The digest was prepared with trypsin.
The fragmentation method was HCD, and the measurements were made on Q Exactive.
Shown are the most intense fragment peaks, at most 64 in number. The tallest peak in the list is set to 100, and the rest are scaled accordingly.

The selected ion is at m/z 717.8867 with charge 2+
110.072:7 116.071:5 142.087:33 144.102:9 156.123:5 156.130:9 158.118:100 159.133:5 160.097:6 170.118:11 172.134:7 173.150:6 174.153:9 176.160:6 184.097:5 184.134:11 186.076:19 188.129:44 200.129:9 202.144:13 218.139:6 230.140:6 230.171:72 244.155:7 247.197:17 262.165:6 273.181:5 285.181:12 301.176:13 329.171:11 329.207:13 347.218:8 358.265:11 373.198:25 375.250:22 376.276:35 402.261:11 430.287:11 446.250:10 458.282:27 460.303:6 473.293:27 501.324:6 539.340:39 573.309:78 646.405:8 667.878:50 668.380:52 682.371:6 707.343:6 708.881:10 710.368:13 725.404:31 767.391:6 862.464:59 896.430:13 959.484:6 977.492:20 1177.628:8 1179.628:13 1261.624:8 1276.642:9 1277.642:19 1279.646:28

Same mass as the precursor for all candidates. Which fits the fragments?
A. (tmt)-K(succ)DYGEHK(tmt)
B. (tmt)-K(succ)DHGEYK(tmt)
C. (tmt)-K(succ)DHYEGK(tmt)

(tmt)-K(succ)DHGEYK(tmt), labeled B. Ion matches (b and y): 5 for A, 11 for B and 7 for C.

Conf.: 0.90
Peaks accounted for:
110.072,imm H
230.171,whole tag
358.265,y1-H2O
376.276,y1
430.287,a1
458.282,b1
539.340,y2
573.309,b2
668.380,y3
682.371,a3
708.881,p-H2O^2
710.368,b3
725.404,y4
767.391,b4
862.464,y5
896.430,b5
959.484,y6-H2O
977.492,y6